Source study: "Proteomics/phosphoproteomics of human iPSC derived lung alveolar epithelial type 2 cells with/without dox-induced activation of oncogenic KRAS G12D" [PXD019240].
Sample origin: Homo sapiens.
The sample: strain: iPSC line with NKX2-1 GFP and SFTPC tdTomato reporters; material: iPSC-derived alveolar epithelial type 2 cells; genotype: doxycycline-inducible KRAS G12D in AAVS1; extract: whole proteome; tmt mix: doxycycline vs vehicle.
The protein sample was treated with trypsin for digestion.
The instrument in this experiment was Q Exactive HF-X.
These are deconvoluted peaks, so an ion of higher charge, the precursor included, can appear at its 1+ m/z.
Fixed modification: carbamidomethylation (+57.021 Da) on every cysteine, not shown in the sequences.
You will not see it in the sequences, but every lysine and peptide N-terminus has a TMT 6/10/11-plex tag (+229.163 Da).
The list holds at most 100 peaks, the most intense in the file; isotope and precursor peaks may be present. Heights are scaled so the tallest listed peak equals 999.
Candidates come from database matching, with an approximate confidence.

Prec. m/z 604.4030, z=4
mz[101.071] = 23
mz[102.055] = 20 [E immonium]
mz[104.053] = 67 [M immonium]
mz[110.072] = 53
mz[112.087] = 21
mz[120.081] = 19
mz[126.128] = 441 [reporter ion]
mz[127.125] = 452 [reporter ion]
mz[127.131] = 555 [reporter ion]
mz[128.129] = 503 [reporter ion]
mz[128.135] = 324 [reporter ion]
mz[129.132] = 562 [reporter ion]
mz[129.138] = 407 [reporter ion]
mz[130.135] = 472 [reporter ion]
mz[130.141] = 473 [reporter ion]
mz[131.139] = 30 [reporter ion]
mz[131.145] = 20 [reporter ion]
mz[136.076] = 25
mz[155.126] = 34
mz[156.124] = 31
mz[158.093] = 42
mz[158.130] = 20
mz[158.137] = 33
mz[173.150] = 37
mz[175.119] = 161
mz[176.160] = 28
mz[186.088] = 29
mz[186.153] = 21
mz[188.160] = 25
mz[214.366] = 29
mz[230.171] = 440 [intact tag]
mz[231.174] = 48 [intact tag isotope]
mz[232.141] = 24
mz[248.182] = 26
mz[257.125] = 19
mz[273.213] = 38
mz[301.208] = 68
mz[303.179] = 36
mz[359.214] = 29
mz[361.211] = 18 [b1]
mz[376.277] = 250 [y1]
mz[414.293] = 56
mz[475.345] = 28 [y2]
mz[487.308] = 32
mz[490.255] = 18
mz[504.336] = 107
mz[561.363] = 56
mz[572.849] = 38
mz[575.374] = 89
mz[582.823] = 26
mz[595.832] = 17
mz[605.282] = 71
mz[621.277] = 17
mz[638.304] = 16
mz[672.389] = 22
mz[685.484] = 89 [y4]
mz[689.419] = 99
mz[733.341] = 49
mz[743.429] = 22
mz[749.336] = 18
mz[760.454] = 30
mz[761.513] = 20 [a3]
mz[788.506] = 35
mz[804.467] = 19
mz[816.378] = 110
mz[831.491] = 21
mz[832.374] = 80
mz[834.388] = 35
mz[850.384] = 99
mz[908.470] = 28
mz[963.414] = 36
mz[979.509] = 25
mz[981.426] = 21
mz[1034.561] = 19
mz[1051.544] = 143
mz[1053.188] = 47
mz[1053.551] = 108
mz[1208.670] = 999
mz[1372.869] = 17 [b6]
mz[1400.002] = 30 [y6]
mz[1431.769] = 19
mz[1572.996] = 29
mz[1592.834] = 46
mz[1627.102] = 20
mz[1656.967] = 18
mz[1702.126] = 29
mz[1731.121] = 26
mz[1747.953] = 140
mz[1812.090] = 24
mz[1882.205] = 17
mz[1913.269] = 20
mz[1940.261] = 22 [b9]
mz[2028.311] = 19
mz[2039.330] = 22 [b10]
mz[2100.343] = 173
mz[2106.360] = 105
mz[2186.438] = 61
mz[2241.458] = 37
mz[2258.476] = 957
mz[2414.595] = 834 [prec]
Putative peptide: MKAPEKKPLVK (fairly confident, 90%)
PTMs: only the fixed ones | Theoretical neutral mass: 2413.5833 Da | Cleavages seen: 6 of 10 | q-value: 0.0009 | Observed mass: 2413.583 Da | Residues whose order the peaks leave open: K2-E5, P8-L9